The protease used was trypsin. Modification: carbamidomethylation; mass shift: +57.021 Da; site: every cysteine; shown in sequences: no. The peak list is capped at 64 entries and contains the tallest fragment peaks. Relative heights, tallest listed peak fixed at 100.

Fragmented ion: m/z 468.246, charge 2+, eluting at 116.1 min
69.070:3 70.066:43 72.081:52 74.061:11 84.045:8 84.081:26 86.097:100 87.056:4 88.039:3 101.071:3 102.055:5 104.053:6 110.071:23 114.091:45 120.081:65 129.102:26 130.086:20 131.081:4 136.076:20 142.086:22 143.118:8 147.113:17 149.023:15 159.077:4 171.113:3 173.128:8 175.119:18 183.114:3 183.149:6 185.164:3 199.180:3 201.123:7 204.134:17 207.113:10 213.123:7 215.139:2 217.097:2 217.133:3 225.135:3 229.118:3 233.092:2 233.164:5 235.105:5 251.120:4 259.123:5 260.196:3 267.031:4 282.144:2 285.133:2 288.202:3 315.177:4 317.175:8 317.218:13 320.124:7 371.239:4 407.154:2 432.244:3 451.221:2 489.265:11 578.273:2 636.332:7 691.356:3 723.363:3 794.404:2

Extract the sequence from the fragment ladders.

The precursor appears at m/z 468.246 with charge 2+; its neutral mass is 934.477 Da.

From the C-terminus, the y series, with water plus one proton (19.018) as its origin:
y1 147.113: +128.095 = K
y2 204.134: +57.021 = G
y3 317.218: +113.084 = L/I
y4 432.244: +115.026 = D
y5 489.265: +57.021 = G
y6 636.332: +147.067 = F
y7 723.363: +87.031 = S
y8 794.404: +71.041 = A
Subtract the last y ion from the whole peptide (MH+): 141.08 = V with the terminal +42.01

From a start of one proton (1.007), the b ions read from the N-terminal end:
b1 142.086: +141.079 = V with the terminal +42.01
b2 213.123: +71.037 = A

The peptide in the match is [Acetyl]-VASFGDLGK, at 934.476 Da by calculation. Telling L from I takes more than these masses.

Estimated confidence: high, 99%
Peak identities:
72.081: immonium V
84.081: immonium K-NH3
86.097: immonium L/I
88.039: immonium D
114.091: a1
120.081: immonium F
129.102: y1-H2O
130.086: y1-NH3
131.081: int AS-CO
142.086: b1
143.118: int LG-CO
147.113: y1
159.077: int AS
171.113: int LG
201.123: int DL-CO
204.134: y2
207.113: int SF-CO
213.123: b2
217.097: int SF-H2O
229.118: int DL
235.105: int SF
282.144: b3-H2O
317.218: y3
320.124: int FGD
407.154: int SFGD
432.244: y4
489.265: y5
636.332: y6
723.363: y7
794.404: y8